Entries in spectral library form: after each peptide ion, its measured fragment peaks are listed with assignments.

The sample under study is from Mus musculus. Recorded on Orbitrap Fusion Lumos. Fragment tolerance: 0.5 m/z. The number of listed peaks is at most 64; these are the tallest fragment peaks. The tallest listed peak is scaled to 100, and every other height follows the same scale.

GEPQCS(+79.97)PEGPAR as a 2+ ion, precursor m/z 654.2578
	280.2=100
	409.2=49
	561.4=41 (y10²⁺)
	626.4=37 (y6)
	357.2=32
	512.5=30
	636.4=29
	375.2=28
	129.2=25
	226.1=24
	798.4=23 (y8-H3PO4)
	480.3=21
	400.3=19 (y4)
	147.1=17
	508.4=17
	246.2=16 (y2)
	764.3=15
	605.7=12 (precursor-H3PO4²⁺)
	175.2=12 (y1)
	252.2=12
	495.5=12
	503.5=12
	198.2=11
	381.2=11
	130.1=10
	157.0=10 (y1-H2O)
	167.0=9
	329.2=9
	340.2=9
	235.2=9
	799.4=8 (y8-H3PO4 13C)
	627.4=8 (y6 13C)
	398.2=8
	415.8=8
	201.1=8
	1007.4=8 (y9-NH3)
	488.1=8
	552.4=8
	341.1=8
	244.2=8
	562.3=8
	183.1=8
	185.1=7
	411.3=7
	399.3=7
	258.2=7
	209.1=7
	498.3=7 (b5-NH3)
	556.3=7
	491.6=7
	229.2=7 (y2-NH3)
	250.2=7
	590.4=7
	342.2=7
	263.1=7
	139.0=7
	926.5=7 (y9-H3PO4)
	199.2=7
	296.1=7
	343.3=6
	159.1=6 (a2)
	227.1=6
	896.4=6 (y8)
	245.1=6
Certainty: 0.99